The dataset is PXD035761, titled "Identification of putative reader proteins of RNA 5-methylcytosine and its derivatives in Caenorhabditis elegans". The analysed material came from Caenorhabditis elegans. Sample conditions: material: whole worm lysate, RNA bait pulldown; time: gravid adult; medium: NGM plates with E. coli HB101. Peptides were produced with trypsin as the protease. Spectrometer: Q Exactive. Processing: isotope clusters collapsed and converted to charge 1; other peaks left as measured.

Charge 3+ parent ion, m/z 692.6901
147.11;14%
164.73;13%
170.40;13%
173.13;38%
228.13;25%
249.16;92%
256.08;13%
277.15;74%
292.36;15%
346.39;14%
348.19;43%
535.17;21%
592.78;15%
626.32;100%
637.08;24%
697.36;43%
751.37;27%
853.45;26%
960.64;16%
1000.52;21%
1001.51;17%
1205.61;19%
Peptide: LYAINPEAGFFGVAPGTSHK, probability 0.90
Mods: none | Elemental formula: C97H142N24O27 | Calculated mass: 2075.0476 Da | Explained intensity: 71% | Cleavages seen: 8 of 19 | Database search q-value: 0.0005 | Protein match: Phosphoenolpyruvate carboxykinase [GTP] (pck-1, O44906) | Protein's organism: Caenorhabditis elegans | Precursor neutral mass: 2075.048 Da | Stretches of unproven order: L1-Y2, I4-N5, P6-F10, G12-V13, P15-H19
Ions assigned: 147.11 y1, 228.13 internal-IN, 249.16 a2, 277.15 b2, 348.19 b3, 626.32 y6, 697.36 y7, 751.37 y15++, 853.45 y9, 1000.52 y10, 1205.61 b11-H2O